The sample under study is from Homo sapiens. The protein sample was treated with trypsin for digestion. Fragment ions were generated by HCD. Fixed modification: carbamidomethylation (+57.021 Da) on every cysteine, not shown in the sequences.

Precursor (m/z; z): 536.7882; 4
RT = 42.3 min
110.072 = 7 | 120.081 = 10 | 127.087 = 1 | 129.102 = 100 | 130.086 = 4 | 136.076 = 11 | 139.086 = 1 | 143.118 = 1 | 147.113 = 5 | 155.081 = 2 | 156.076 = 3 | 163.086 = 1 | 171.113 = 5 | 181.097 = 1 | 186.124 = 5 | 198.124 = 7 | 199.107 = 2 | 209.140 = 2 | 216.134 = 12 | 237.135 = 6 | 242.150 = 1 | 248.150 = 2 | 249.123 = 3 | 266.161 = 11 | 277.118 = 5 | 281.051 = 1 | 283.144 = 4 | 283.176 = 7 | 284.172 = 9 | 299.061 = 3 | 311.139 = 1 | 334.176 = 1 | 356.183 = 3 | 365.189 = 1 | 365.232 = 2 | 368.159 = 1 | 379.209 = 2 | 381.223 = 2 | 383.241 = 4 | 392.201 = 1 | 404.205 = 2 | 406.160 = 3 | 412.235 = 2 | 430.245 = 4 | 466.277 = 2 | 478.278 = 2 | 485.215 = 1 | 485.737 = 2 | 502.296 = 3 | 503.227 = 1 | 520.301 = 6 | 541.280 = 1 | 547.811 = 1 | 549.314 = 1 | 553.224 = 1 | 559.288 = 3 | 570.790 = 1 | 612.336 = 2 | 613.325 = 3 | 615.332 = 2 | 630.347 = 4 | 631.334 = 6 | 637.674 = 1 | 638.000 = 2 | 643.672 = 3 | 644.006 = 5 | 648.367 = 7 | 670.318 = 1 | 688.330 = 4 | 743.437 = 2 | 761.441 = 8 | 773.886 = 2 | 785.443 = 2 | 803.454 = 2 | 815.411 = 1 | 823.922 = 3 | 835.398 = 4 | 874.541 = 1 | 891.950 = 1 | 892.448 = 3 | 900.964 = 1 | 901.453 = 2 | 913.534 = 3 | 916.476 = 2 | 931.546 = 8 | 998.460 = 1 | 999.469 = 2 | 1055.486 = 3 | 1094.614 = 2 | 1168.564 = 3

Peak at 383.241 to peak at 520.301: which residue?
Gap: 137.060 | Match: histidine (H) | Residue mass: 137.059

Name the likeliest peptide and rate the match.
SKPGKFEEFYGLLQHVHK
Conf.: confident, 99%

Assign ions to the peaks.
{"129.102": "y1-H2O", "216.134": "b2", "136.076": "Imm-Y", "266.161": "y2-H2O", "120.081": "Imm-F", "284.172": "y2", "931.546": "y8", "761.441": "y6", "648.367": "y5", "110.072": "Imm-H", "198.124": "b2-H2O", "283.176": "internal KPG", "520.301": "y4", "631.334": "y5-NH3", "644.006": "y16 3+ isotope", "147.113": "y1", "130.086": "y1-NH3", "430.245": "internal PGKF", "383.241": "y3", "688.330": "internal PGKFEE", "823.922": "y13 2+", "643.672": "y16 3+", "406.160": "internal FEE", "559.288": "internal PGKFE", "1094.614": "y9", "466.277": "y8 2+", "199.107": "b2-NH3", "478.278": "internal LQHV", "379.209": "internal LQH", "381.223": "y6 2+", "365.232": "y3-H2O", "916.476": "y15 2+", "368.159": "internal FYG", "334.176": "internal YGL", "815.411": "y13-NH3 2+", "547.811": "y9 2+"}

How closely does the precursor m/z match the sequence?
A theoretical m/z of 536.7876 puts the error at +1.0 ppm.